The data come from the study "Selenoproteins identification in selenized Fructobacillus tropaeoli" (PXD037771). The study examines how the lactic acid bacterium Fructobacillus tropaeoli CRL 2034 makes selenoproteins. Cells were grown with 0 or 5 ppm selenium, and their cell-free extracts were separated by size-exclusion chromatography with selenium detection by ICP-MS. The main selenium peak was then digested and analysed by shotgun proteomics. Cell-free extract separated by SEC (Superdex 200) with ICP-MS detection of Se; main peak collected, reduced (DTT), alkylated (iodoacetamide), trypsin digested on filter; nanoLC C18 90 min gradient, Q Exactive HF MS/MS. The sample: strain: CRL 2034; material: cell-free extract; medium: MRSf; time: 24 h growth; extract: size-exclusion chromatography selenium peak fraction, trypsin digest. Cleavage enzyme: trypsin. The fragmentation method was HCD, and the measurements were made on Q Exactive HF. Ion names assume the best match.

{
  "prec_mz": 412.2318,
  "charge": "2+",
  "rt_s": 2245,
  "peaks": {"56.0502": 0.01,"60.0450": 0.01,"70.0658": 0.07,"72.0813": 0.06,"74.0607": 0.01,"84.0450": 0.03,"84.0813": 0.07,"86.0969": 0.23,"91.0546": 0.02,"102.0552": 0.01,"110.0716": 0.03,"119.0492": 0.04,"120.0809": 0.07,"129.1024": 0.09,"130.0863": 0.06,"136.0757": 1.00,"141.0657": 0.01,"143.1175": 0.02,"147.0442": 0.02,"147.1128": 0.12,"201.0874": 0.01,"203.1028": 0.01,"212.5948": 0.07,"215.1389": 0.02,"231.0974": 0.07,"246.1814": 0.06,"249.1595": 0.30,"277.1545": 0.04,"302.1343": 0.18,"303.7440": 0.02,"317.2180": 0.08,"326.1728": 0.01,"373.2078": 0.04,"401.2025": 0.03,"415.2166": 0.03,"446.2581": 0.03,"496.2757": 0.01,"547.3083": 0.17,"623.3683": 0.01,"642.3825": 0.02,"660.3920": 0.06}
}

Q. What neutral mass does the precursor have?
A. Take the m/z, subtract 1.00728, multiply what remains by 2, and you get 822.449 Da.

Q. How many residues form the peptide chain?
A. 7 residues long.

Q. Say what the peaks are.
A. 147.1128 y1 | 246.1814 y2 | 317.2180 y3 | 446.2581 y4 | 547.3083 y5 | 660.3920 y6 | 277.1545 b2 | 129.1024 y1-H2O | 130.0863 y1-NH3 | 642.3825 y6-H2O | 249.1595 a2 | 201.0874 internal EA | 203.1028 internal TE-CO | 215.1389 internal LT | 231.0974 internal TE | 302.1343 internal TEA | 401.2025 internal TEAV | 415.2166 internal LTEA | 72.0813 imm(V) | 74.0607 imm(T) | 84.0450 imm(E-H2O) | 84.0813 imm(K-NH3) | 86.0969 imm(L/I) | 102.0552 imm(E) | 136.0757 imm(Y)

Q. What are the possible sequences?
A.
- YLTEAVK (prob. 99%)